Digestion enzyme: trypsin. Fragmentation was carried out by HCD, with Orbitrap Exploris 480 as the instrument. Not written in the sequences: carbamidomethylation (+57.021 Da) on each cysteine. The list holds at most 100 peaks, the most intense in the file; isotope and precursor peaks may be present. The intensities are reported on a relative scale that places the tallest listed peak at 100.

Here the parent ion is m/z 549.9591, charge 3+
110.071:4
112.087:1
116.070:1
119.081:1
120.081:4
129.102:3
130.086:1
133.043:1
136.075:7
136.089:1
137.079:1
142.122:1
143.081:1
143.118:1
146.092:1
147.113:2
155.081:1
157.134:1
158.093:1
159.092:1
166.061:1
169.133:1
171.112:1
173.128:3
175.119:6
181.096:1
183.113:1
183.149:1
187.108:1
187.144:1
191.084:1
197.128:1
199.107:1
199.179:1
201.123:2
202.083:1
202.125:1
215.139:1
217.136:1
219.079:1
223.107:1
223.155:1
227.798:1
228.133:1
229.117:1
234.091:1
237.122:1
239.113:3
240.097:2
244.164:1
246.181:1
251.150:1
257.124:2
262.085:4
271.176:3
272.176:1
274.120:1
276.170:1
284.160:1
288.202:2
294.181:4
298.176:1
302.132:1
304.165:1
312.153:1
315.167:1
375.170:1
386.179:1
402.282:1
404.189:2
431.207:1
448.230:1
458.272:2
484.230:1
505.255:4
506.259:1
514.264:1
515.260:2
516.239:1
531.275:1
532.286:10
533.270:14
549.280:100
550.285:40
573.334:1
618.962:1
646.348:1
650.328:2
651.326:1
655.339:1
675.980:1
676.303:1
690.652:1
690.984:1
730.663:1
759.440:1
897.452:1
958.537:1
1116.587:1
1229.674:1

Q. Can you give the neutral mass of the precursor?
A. In daltons, 1646.855, from (m/z − 1.00728) × 3.

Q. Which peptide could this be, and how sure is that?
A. SLSMLDEILEDVRK
Confidence: 98%

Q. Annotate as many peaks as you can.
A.
147.11  y1
402.28  y3
646.35  y5
759.44  y6
1116.59  y9
1229.67  y10
201.12  b2
129.10  y1-18
130.09  y1-17
315.17  y5-17(2+)
183.11  b2-18
514.26  b5-18
173.13  a2
112.09  R-17 immonium
202.13  b2 13C

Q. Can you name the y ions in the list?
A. y1, y3, y5, y6, y9 and y10.

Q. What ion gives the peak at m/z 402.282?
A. The peak at m/z 402.282 comes from y3, that is, the last 3 residues (VRK), charge 1+.

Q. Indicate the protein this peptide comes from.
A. Transmembrane and coiled-coil domain-containing protein 3 (Tmco3, Q8BH01), residues 176 to 189.